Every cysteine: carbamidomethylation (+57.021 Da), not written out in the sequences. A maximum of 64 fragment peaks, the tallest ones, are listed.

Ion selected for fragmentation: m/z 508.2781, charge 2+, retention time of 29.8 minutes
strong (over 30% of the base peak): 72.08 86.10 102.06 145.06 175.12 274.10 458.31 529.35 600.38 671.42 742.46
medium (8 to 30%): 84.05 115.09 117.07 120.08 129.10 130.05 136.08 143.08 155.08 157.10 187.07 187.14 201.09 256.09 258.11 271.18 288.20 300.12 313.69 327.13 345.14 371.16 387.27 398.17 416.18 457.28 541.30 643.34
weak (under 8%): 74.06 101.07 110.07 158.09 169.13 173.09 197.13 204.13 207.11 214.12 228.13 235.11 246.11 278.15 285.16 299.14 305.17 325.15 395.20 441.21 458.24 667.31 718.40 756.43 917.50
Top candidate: SGEAAAAAVLR - almost certain
Modified residues: none
Formula: C42H74N14O15
Source protein: Coproporphyrinogen III oxidase (hemG, Q0RNY4)
Protein positions: 444-454
Protein's organism: Frankia alni
Residues whose order the peaks leave open: S1-G2
Fragment annotation:
175.12: y1
288.20: y2
387.27: y3
458.31: y4
529.35: y5
600.38: y6
671.42: y7
742.46: y8
145.06: b2
274.10: b3
345.14: b4
416.18: b5
158.09: y1-17
271.18: y2-17
256.09: b3-18
327.13: b4-18
398.17: b5-18
117.07: a2
246.11: a3
115.09: internal-AA-28
143.08: internal-AA
173.09: internal-EA-28
187.07: internal-GE
201.09: internal-EA
214.12: internal-AAA
258.11: internal-GEA
285.16: internal-AAAA
72.08: V immonium
84.05: E-18 immonium
86.10: L/I immonium
102.06: E immonium
Likely interfering peptide: TKNNPVLIGEPGVGK (3+), giving y2 204.13, y5 457.28, b4 458.24, y7 643.34, y8 756.43

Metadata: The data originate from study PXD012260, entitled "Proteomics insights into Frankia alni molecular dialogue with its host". Species of origin: Frankia alni ACN14a. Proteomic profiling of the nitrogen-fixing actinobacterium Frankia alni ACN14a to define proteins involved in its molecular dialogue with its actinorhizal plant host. Recorded for this sample: strain: ACN14a. The digesting enzyme was trypsin. MS instrument: Q Exactive.